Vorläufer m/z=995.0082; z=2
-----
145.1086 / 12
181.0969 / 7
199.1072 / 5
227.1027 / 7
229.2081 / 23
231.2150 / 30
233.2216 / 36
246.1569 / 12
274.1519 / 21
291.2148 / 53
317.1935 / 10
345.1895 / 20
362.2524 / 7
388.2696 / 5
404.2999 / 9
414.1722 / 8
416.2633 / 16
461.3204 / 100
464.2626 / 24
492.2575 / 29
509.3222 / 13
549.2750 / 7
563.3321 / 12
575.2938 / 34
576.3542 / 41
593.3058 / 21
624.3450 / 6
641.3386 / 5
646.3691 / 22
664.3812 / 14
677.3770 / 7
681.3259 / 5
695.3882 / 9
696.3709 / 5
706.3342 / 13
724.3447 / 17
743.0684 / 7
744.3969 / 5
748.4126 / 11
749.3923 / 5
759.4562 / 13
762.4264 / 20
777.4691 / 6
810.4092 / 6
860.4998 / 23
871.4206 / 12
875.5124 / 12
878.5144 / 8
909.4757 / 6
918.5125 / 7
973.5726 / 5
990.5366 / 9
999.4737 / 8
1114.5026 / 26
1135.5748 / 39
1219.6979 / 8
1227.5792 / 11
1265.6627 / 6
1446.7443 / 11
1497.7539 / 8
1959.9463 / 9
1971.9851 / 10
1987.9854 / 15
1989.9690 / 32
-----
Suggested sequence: (itraq4)-EAFTMFQDLWN(deam)GIK(itraq4) (very high)
Modifications: an iTRAQ 4-plex tag on the N-terminus, deamidation on N11 and an iTRAQ 4-plex tag on K14
Formula: C87[13C]6H137N19[15N]2O25S
Precursor error: +3.1 ppm
Bond coverage: 12 of 13
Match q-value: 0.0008
Protein: Protein translocase subunit SecA (secA, Q5F807)
Measured neutral mass: 1988.002 Da
Ions assigned:
y1 +K(itraq4) 291.21
y2 +I 404.30
y3 +G 461.32
y5 +WN(deam) 762.43
y6 +L 875.51
y7 +D 990.54
y9 +FQ 1265.66
y11 +TM 1497.75
b1 +(itraq4)-E 274.15
b2 +A 345.19
b3 +F 492.26
b4 +T 593.31
b5 +M 724.34
b6 +F 871.42
b7 +Q 999.47
b8 +D 1114.50
b9 +L 1227.58
b4-H2O 575.29
b5-H2O 706.33
a1 246.16
a2 317.19
a3 464.26
intact tag 145.11

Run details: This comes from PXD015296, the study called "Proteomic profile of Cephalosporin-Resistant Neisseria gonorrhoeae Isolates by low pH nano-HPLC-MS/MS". Sample from Neisseria gonorrhoeae. Proteolytic enzyme: trypsin. Which instrument? Q Exactive.